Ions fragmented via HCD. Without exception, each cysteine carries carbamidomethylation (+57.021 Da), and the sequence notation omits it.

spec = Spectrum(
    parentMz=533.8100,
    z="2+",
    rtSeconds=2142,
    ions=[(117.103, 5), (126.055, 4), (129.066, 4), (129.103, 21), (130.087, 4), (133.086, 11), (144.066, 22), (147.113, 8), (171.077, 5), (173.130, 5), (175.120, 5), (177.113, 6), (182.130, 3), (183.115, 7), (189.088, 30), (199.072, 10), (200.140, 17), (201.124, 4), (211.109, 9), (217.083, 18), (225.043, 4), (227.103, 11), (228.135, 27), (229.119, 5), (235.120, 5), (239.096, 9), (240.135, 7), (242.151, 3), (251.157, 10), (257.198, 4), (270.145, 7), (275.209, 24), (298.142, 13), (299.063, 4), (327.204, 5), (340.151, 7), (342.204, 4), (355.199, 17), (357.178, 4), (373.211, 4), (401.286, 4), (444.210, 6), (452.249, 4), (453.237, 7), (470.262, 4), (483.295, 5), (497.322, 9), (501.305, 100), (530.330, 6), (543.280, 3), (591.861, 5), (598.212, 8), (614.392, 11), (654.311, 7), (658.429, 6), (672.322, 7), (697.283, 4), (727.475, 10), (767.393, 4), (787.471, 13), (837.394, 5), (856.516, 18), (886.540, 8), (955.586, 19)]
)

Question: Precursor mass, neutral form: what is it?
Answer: Using (m/z − 1.00728) × 2, the mass is 1065.605 Da.

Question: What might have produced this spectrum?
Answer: [Gln->pyro-Glu]-QVELIPEKK, probable, 90%

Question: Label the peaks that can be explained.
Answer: 129.103 = y1-H2O; 130.087 = y1-NH3; 147.113 = y1; 183.115 = a2; 211.109 = b2; 242.151 = y4-H2O 2+; 251.157 = y4 2+; 257.198 = y2-H2O; 275.209 = y2; 340.151 = b3; 342.204 = internal-VEL; 355.199 = internal-PEK; 452.249 = b8-NH3 2+; 453.237 = b4; 483.295 = y4-H2O; 501.305 = y4; 614.392 = y5; 727.475 = y6; 856.516 = y7; 955.586 = y8

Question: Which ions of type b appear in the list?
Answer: b2, b3 and b4.